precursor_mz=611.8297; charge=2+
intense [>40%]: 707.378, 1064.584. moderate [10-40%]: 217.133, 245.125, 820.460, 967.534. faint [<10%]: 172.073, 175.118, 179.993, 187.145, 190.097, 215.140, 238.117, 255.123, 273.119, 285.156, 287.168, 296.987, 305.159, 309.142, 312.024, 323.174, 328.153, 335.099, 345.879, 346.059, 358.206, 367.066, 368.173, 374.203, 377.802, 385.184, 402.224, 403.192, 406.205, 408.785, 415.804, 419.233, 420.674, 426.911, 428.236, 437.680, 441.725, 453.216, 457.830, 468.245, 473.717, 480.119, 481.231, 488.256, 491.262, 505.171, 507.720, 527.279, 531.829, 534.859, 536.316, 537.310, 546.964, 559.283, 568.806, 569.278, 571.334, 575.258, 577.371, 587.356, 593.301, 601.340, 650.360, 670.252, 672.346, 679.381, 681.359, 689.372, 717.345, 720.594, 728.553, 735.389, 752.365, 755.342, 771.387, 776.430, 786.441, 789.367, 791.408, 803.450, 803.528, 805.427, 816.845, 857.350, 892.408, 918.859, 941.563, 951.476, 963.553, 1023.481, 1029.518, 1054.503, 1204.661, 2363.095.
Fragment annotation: 175.118 [y(1)]; 536.316 [y(4)]; 650.360 [y(5)]; 707.378 [y(6)]; 820.460 [y(7)]; 967.534 [y(8)]; 1064.584 [y(9)]; 403.192 [b(4)]; 305.159 [y(2)-NH3]; 689.372 [y(6)-H2O]; 402.224 [y(7)-NH3²⁺]; 238.117 [b(3)-H2O]; 385.184 [b(4)-H2O]; 187.145 [int. TI-CO]; 215.140 [int. TI]; 217.133 [int. PF-CO]; 245.125 [int. PF]; 273.119 [int. GNT]; 285.156 [int. LGN]
Peptide matches:
- SAPFLGNTIFR	99%
PTMs: none
Theoretical neutral mass: 1221.6506 Da
Precursor error: -4.7 ppm
Share of listed intensity explained: 55%
Protein match: ABC-type transport system periplasmicsubstrate-binding protein (VNG_2549C, Q9HMG8)
Species: Halobacterium salinarum

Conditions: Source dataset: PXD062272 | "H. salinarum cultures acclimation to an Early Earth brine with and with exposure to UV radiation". The analysed material came from Halobacterium salinarum NRC-1. Sample conditions: strain: NRC-1; material: cell envelope extract; extract: cell envelope proteins, tryptic digest. Digestion protease: trypsin. Instrument of acquisition: maXis.